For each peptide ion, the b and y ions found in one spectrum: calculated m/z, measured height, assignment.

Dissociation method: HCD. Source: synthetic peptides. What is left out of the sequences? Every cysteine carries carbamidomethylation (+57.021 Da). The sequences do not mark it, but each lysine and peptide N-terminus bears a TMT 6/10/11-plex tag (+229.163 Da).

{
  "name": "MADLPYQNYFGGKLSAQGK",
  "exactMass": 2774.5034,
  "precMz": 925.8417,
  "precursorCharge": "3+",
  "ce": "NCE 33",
  "mz": [361.211,376.276,432.248,433.297,547.275,561.356,632.393,652.409,660.359,719.425,725.943,757.412,807.474,832.509,920.475,972.508,1048.533,1058.583,1162.576,1303.810,1450.878],
  "i": [15,25,12,15,100,10,9,3,36,17,4,7,2,8,13,3,6,5,3,7,5],
  "ion": ["b_1","y_1","b_2","y_2","b_3","y_3","y_4","y_9(2+)","b_4","y_5","y_10(2+)","b_5","y_11(2+)","y_6","b_6","b_13(2+)","b_7","y_15(2+)","b_8","y_9","y_10"]
}

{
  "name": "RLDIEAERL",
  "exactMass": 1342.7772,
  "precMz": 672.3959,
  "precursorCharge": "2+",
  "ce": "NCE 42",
  "mz": [132.102,288.203,364.237,386.271,428.758,464.277,488.283,499.355,528.798,606.849,614.382,617.325,727.466,730.409,845.436,856.509,927.546,958.520,1056.589],
  "i": [10,55,9,40,46,16,48,11,33,45,100,70,8,76,40,43,16,29,47],
  "ion": ["y_1","y_2","b_4(2+)","b_1","b_5(2+)","b_6(2+)","y_4","b_2","b_7(2+)","b_8(2+)","b_3","y_5","b_4","y_6","y_7","b_5","b_6","y_8","b_7"]
}

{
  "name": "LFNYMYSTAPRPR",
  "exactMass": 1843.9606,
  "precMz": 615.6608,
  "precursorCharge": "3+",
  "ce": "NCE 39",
  "mz": [175.119,263.166,272.172,298.685,343.254,349.209,392.725,428.273,474.257,490.323,525.326,539.777,596.363,604.366,621.308,697.410,751.864,767.429,784.442,835.932,898.469,947.506,1061.533,1078.546],
  "i": [22,12,16,6,23,7,7,3,8,21,16,4,8,100,4,10,9,96,21,3,34,17,8,5],
  "ion": ["y_1","y_4(2+)","y_2","y_5(2+)","b_1","y_6(2+)","y_7(2+)","y_3","y_8(2+)","b_2","y_4","y_9(2+)","y_5","b_3","y_10(2+)","y_6","y_12(2+)","b_4","y_7","b_12(2+)","b_5","y_8","b_6","y_9"]
}

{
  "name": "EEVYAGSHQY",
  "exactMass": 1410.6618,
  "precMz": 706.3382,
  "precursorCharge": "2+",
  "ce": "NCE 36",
  "mz": [182.081,310.140,359.213,447.199,488.255,534.231,551.772,587.324,591.252,615.801,662.289,750.387,821.424,825.353,878.446,965.478,1102.537],
  "i": [5,5,8,10,28,1,13,48,3,19,2,52,37,2,66,100,7],
  "ion": ["y_1","y_2","b_1","y_3","b_2","y_4","b_8(2+)","b_3","y_5","b_9(2+)","y_6","b_4","b_5","y_7","b_6","b_7","b_8"]
}

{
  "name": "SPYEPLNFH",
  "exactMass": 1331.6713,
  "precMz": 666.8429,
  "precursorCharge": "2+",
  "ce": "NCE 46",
  "mz": [156.077,303.145,317.202,414.255,417.188,577.318,706.361,803.414,916.498],
  "i": [100,8,59,4,2,37,60,6,2],
  "ion": ["y_1","y_2","b_1","b_2","y_3","b_3","b_4","b_5","b_6"]
}

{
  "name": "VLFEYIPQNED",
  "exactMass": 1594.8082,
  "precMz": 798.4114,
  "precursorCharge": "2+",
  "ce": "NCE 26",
  "mz": [329.239,377.130,442.323,505.189,589.391,602.242,715.326,718.434,881.497,994.581,1219.692,1333.735],
  "i": [1,4,2,1,2,55,1,8,37,100,5,1],
  "ion": ["b_1","y_3","b_2","y_4","b_3","y_5","y_6","b_4","b_5","b_6","b_8","b_9"]
}